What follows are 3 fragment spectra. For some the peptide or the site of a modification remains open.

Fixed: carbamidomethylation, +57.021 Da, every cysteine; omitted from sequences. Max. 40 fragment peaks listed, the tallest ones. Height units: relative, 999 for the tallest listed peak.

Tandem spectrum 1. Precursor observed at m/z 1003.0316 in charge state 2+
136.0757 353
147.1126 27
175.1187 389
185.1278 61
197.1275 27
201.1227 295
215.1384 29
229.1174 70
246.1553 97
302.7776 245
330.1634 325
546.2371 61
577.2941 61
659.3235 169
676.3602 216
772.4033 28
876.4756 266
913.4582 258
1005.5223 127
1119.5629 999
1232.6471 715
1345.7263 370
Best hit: DLTTDLIINESIVTTEAR isolated at M+1 0.99
Assigned peaks:
mz,ion
175.1187,y1 +R
246.1553,y2 +A
577.2941,y5 +TTE
676.3602,y6 +V
876.4756,y8 +SI
1005.5223,y9 +E
1119.5629,y10 +N
1232.6471,y11 +I
1345.7263,y12 +I
229.1174,b2 +DL
330.1634,b3 +T
546.2371,b5 +TD
659.3235,b6 +L
772.4033,b7 +I
201.1227,a2
197.1275,internal-LT-H2O
215.1384,internal-LT

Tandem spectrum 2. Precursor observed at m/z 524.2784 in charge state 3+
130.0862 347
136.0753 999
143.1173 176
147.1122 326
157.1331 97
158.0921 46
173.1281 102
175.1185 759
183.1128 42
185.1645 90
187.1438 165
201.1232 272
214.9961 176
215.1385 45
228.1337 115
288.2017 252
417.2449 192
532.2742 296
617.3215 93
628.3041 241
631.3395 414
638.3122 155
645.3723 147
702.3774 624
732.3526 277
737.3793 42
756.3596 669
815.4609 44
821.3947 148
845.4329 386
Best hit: LNRQ(deam)N(deam)QIAVDEIR 0.70; else LN(deam)RQN(deam)QIAVDEIR 0.20; else LN(deam)RQ(deam)NQIAVDEIR 0.10
Assigned peaks (first sequence):
mz,ion
175.1185,y1 +R
288.2017,y2 +I
417.2449,y3 +E
532.2742,y4 +D
631.3395,y5 +V
702.3774,y6 +A
815.4609,y7 +I
228.1337,b2 +LN
628.3041,b5 +RQ(deam)N(deam)
756.3596,b6 +Q
158.0921,y1-NH3

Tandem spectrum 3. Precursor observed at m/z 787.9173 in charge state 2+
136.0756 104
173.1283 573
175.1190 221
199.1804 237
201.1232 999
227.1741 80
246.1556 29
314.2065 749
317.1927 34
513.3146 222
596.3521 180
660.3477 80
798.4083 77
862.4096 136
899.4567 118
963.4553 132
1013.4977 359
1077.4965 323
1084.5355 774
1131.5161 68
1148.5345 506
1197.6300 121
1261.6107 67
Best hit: TVLIANTSN(deam)M(ox)PVAAR 0.98
Assigned peaks:
mz,ion
175.1190,y1 +R
246.1556,y2 +A
317.1927,y3 +A
513.3146,y5 +PV
660.3477,y6 +M(ox)
862.4096,y8 +SN(deam)
963.4553,y9 +T
1077.4965,y10 +N
1148.5345,y11 +A
1261.6107,y12 +I
201.1232,b2 +TV
314.2065,b3 +L
596.3521,y6-CH4SO
798.4083,y8-CH4SO
899.4567,y9-CH4SO
1013.4977,y10-CH4SO
1084.5355,y11-CH4SO
1131.5161,y11-NH3
173.1283,a2
199.1804,internal-LI-CO
227.1741,internal-LI

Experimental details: Recorded for this sample: organism: Homo sapiens (ancient); material: dental calculus; extract: demineralized, SP3 protein extraction. Protease used: trypsin. Acquired on Q Exactive.